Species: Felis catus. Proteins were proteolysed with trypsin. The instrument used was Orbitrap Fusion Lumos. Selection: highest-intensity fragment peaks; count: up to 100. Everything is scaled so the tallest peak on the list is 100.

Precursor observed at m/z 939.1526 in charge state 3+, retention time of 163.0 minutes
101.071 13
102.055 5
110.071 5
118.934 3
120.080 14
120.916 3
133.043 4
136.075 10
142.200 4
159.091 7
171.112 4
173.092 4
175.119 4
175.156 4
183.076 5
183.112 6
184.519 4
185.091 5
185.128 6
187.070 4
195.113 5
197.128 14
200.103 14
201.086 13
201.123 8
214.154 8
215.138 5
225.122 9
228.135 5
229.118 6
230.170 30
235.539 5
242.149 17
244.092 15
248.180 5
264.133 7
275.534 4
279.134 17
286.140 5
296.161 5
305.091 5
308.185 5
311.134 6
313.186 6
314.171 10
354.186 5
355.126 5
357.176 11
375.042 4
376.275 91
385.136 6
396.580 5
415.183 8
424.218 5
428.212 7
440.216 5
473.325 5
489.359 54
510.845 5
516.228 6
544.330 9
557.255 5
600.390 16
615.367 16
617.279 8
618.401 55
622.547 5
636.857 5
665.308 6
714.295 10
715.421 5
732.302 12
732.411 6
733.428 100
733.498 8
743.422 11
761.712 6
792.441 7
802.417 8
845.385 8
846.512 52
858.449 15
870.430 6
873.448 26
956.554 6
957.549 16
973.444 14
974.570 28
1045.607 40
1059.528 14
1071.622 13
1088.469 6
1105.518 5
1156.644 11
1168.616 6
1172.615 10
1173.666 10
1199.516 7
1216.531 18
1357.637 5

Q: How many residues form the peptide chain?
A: Residues: 23.

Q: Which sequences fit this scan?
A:
  LDGETTDLQDQIAELQAQIDELK[TMT6plex]: 99%

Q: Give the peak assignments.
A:
Q immonium 101.071
E immonium 102.055
int(AE-CO) 173.092
int(AE-H2O) 183.076
int(IA) 185.128
int(GE) 187.070
int(QA) 200.103
int(AE) 201.086
a2 201.123
int(LQ-CO) 214.154
b2 229.118
cleaved tag 230.170
int(LQ) 242.149
int(QD) 244.092
b3 286.140
int(IAE-H2O) 296.161
int(QIA) 313.186
int(IAE) 314.171
int(DLQ) 357.176
y1 376.275
b4 415.183
int(DQIA) 428.212
y2 489.359
b5 516.228
y3-H2O 600.390
b6 617.279
y3 618.401
b7-H2O 714.295
y4-H2O 715.421
b7 732.302
y4 733.428
b8 845.385
y5 846.512
y6-H2O 956.554
y6-NH3 957.549
b9 973.444
y6 974.570
y7 1045.607
b10 1088.469
y8-NH3 1156.644
y8 1173.666
b11 1216.531

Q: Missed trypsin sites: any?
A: Count: 0.